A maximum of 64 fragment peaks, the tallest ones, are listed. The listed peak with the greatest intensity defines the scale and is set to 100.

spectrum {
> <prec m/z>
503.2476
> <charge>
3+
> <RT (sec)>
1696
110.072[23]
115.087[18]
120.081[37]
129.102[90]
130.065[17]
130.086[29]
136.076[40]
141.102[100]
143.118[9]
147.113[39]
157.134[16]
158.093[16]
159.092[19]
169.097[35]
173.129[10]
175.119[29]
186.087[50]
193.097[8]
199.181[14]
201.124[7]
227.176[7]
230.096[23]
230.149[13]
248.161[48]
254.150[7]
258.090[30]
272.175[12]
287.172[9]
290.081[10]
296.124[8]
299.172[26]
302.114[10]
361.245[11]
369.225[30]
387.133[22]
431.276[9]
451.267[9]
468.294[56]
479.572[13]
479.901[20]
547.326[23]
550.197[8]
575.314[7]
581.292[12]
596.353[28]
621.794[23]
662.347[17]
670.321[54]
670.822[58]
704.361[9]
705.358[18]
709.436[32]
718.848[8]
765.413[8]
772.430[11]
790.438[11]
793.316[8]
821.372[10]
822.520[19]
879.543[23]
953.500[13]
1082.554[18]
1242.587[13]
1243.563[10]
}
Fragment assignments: y1 +K 147.113, y2 +T 248.161, y3 +L 361.245, y4 +W 547.326, y5 +D 662.347, y6 +K 790.438, y8 +EY 1082.554, y9 +C[Carbamidomethyl] 1242.587, y9(2+) 621.794, y10(2+) +P 670.321, y11(2+) +P 718.848, b2 +AP 169.097, y1-18 129.102, y1-17 130.086, y2-18 230.149, y6-18 772.430, a2 141.102, internal PC[Carbamidomethyl]E 387.133, internal PC[Carbamidomethyl]EY 550.197, internal PC[Carbamidomethyl]EYKD 793.316, immonium Y 136.076, immonium W 159.092, y10(2+) isotope 670.822
Call: APPC[Carbamidomethyl]EYKDWLTK - secure
Error: +2.2 ppm | Share of listed intensity explained: 49% | Bond coverage: 10 of 11 | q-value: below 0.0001 | Source protein: DNA-dependent protein kinase catalytic subunit (PRKDC, P78527) | Protein's organism: Homo sapiens | Measured neutral mass: 1506.721 Da

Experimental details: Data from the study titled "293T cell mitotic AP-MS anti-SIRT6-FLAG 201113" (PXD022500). The sample was obtained from Homo sapiens. Recorded for this sample: strain: HEK293T; material: cells; treatment: paclitaxel (mitotic arrest); time: mitosis; medium: DMEM with 10% fetal bovine serum; extract: anti-FLAG immunoprecipitation, in-gel digest. The peptides result from digestion with trypsin. Note that the data were acquired on Q Exactive HF with HCD fragmentation.